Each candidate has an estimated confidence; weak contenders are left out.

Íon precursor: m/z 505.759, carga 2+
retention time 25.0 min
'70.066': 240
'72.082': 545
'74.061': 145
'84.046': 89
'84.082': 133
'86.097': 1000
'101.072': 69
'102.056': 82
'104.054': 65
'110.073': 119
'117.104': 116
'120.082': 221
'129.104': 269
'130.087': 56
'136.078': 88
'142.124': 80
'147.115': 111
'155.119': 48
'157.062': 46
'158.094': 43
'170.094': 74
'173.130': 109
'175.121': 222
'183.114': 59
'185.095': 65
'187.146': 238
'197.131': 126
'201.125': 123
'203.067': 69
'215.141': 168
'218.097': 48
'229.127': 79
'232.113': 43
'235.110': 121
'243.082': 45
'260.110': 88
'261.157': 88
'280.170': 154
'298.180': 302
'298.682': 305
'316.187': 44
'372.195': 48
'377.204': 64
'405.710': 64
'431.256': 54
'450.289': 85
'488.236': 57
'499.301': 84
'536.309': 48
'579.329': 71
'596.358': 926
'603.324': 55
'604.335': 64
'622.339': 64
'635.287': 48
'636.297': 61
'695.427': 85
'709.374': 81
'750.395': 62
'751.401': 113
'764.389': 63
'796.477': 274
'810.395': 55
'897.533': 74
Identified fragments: y1 +K (147.115); y2 +N (261.157); y5 +TIE (604.335); y6 +F (751.401); b2 +VC[+57.0215] (260.110); y1-H2O (129.104); y1-NH3 (130.087); y3-H2O (372.195); a2 (232.113); immonium V (72.082); immonium T (74.061); immonium E-H2O (84.046); immonium K-NH3 (84.082); immonium L/I (86.097); immonium E (102.056); immonium F (120.082)
Proposed peptide: VC[+57.0215]FTIENK (prob. 50%)
Measured neutral mass: 1009.503 Da

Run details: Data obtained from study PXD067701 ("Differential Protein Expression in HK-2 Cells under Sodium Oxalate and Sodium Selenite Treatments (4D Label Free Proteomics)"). Organism(s): Homo sapiens. Sample details: strain: HK-2; material: cells. Cleavage enzyme: trypsin. Instrument and fragmentation method: Q Exactive, HCD.